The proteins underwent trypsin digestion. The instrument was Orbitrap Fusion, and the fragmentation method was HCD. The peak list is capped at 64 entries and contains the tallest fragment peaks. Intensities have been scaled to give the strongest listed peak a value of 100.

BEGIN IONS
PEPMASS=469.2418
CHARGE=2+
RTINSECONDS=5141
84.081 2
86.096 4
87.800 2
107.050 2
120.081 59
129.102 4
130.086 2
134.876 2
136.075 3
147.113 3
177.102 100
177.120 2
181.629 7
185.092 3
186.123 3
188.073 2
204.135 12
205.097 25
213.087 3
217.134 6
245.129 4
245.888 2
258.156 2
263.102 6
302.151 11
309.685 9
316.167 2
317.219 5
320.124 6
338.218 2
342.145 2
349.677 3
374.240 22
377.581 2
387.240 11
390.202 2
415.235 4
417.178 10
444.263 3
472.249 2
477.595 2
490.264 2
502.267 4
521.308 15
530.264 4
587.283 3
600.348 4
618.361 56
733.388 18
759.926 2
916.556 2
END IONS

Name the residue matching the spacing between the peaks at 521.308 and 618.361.
Subtraction gives 97.053, which matches the residue mass of proline (P) (97.053).

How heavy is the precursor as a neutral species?
936.469 Da, which is the difference m/z − 1.00728 multiplied by 2.

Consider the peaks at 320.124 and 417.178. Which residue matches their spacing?
The two peaks differ by 97.054; this matches proline (P), residue mass 97.053.

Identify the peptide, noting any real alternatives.
GFDPFGLGK (99%)

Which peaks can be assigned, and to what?
84.081 = imm. K-NH3, 86.096 = imm. L/I, 120.081 = imm. F, 129.102 = y1-H2O, 130.086 = y1-NH3, 147.113 = y1, 177.102 = a2, 185.092 = int(DP-CO), 186.123 = y2-H2O, 204.135 = y2, 205.097 = b2, 213.087 = int(DP), 217.134 = int(PF-CO), 245.129 = int(PF), 263.102 = int(FD), 302.151 = int(PFG), 309.685 = y6(2+), 317.219 = y3, 320.124 = b3, 374.240 = y4, 415.235 = int(PFGL), 417.178 = b4, 521.308 = y5, 618.361 = y6, 733.388 = y7

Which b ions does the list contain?
b2, b3 and b4.

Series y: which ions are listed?
y1, y2, y3, y4, y5, y6 and y7.

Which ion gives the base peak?
The peak at m/z 177.102 is assigned to a2, which represents the first 2 residues (GF), charge 1+, minus CO.

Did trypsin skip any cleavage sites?
None.